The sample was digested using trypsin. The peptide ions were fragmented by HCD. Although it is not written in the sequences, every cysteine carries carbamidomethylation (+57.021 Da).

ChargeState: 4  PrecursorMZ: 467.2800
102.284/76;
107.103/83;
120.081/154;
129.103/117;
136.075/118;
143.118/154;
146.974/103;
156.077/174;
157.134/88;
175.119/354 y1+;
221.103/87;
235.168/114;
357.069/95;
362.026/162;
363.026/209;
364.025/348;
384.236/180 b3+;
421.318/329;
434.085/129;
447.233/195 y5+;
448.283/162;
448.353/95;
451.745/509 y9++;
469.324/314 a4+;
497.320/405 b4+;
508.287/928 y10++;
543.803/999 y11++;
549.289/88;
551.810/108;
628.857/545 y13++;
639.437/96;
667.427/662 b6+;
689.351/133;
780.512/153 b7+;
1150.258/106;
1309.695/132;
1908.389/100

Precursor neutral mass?
Multiplying (m/z − 1.00728) by 4 gives a neutral mass of 1865.091 Da.

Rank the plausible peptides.
IRNLLGLALGRLEGGSAR
Certainty: confident, 99%